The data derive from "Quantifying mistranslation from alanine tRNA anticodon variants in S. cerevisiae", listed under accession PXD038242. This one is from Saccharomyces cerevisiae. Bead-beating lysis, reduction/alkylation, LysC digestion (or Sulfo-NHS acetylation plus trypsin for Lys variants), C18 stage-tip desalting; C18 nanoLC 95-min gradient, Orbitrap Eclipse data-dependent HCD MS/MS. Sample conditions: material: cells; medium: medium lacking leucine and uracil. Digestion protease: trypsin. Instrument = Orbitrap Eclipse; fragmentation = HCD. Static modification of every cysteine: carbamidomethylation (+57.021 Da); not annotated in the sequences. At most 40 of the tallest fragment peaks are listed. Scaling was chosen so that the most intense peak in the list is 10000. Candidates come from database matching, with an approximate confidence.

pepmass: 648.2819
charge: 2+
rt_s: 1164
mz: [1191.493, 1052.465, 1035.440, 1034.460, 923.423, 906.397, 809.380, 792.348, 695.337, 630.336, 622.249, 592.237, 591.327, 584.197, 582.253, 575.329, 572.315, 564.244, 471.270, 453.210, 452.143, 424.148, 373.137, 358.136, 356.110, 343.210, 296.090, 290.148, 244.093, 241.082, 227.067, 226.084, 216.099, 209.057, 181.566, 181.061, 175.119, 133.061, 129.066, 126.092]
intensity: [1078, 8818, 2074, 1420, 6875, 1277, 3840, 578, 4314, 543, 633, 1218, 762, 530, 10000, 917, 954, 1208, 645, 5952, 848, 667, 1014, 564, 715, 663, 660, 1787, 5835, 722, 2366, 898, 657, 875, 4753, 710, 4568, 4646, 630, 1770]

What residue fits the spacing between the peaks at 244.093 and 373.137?
Measured gap 129.044 versus residue mass 129.043: a match to glutamate (E).

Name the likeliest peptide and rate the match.
DQENNIEYDR
Chance of being right: 99%

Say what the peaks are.
175.119 (y1); 290.148 (y2); 453.210 (y3); 582.253 (y4); 695.337 (y5); 809.380 (y6); 923.423 (y7); 1052.465 (y8); 244.093 (b2); 373.137 (b3); 564.244 (y4-H2O); 792.348 (y6-NH3); 906.397 (y7-NH3); 1034.460 (y8-H2O); 1035.440 (y8-NH3); 226.084 (b2-H2O); 227.067 (b2-NH3); 356.110 (b3-NH3); 584.197 (b5-NH3); 216.099 (a2); 358.136 (int. ENN)